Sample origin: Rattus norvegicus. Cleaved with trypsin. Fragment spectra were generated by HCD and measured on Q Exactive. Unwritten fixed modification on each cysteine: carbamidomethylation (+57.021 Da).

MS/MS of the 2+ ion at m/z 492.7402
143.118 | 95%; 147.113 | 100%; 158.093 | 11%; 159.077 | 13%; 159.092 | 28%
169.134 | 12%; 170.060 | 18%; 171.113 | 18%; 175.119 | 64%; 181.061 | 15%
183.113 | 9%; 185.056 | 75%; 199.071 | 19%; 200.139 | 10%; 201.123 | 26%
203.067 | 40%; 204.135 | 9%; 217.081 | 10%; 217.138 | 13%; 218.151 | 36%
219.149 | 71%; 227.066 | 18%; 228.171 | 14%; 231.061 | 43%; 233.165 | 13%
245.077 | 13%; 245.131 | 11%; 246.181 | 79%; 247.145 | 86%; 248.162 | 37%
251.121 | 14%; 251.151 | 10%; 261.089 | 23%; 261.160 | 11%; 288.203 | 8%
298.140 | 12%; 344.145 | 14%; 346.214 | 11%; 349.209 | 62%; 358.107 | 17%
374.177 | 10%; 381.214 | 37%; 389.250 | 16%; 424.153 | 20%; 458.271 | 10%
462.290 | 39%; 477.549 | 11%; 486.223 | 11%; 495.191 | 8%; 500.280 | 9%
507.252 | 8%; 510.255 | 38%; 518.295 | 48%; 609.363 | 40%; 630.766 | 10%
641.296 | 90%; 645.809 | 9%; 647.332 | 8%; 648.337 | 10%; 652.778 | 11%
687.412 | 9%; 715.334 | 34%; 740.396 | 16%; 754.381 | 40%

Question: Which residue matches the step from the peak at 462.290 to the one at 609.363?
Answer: gap=147.073; residue=phenylalanine (F); residue mass=147.068

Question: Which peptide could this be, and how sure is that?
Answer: EDMFITTK (confident)

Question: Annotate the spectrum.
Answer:
147.11,y1
248.16,y2
349.21,y3
462.29,y4
609.36,y5
740.40,y6
245.08,b2
227.07,b2-H2O
358.11,b3-H2O
217.08,a2

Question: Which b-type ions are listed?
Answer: b2.